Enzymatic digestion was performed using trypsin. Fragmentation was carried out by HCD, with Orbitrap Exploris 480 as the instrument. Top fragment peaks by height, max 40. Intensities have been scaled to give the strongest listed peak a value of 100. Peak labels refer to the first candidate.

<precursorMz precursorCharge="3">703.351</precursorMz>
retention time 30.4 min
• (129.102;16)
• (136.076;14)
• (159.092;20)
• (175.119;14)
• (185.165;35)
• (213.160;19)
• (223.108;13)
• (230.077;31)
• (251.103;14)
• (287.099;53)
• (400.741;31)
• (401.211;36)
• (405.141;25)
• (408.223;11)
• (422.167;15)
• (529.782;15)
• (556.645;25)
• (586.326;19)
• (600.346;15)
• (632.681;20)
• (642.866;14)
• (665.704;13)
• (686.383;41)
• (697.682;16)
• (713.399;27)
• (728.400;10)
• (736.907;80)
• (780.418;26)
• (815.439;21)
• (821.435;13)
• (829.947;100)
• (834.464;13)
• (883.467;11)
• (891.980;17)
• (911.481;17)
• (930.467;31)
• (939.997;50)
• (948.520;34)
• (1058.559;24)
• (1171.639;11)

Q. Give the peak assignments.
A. 136.076 -> imm(Y), 159.092 -> imm(W), 175.119 -> y1, 230.077 -> b2, 287.099 -> b3, 401.211 -> y3, 408.223 -> y7^2, 529.782 -> y9^2, 586.326 -> y10^2, 600.346 -> y5, 642.866 -> y11^2, 686.383 -> y12^2, 697.682 -> prec-17^3, 728.400 -> y6, 736.907 -> y13^2, 815.439 -> y7, 821.435 -> y14-17^2, 829.947 -> y14^2, 911.481 -> y15^2, 930.467 -> y8, 939.997 -> y16^2, 1058.559 -> y9, 1171.639 -> y10

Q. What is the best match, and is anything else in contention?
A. DNGYWTSLLKDSQAKPER (99%)

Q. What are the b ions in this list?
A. b2 and b3.

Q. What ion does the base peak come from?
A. What appears at m/z 829.947 is y14^2, namely the last 14 residues (WTSLLKDSQAKPER), charge 2+.

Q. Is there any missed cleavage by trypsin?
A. Missed sites: 1, after K10.